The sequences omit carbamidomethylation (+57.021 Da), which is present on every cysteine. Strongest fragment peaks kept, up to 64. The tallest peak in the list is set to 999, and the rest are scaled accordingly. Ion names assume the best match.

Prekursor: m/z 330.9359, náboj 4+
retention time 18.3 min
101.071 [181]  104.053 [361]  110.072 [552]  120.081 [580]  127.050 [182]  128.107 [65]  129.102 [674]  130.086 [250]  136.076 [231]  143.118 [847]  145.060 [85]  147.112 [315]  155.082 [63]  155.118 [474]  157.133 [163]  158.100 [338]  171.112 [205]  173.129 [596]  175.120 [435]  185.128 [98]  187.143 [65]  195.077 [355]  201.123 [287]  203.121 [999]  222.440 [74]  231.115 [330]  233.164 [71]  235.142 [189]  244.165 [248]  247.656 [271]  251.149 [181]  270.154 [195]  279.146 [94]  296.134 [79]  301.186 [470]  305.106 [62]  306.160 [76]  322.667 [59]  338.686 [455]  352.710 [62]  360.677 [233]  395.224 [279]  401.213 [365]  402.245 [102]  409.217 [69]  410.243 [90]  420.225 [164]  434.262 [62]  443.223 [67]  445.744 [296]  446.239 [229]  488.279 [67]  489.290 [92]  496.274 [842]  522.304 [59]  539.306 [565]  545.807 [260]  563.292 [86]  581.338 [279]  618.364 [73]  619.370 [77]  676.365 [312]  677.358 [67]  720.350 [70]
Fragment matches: [(104.053, "Imm-M"), (110.072, "Imm-H"), (175.120, "y1"), (203.121, "a2"), (231.115, "b2"), (270.154, "y4 2+"), (338.686, "y5 2+"), (395.224, "y6 2+"), (402.245, "y3"), (445.744, "y7 2+"), (496.274, "y8 2+"), (539.306, "y4"), (545.807, "y9 2+"), (676.365, "y5")]
Likeliest peptide: VMVTTLHHNIR (99%)
Elemental formula: C57H97N19O15S; Share of listed intensity explained: 37%; Backbone bonds with an ion: 8 of 10; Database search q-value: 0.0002; Organism: Psylliodes chrysocephalus; Precursor neutral mass: 1319.714 Da
Probably mixed in: ASHLIPAPGK, charge 3, m/z 330.86; its peaks: y1 147.112, b3 296.134, y3 301.186, b4 409.217, b5 522.304

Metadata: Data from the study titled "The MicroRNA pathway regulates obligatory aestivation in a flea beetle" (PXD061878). The biological material was derived from Psylliodes chrysocephalus. Sample details: material: whole body, adult females (pool of 4). Digest: trypsin. The fragmentation method was HCD, and the measurements were made on Q Exactive.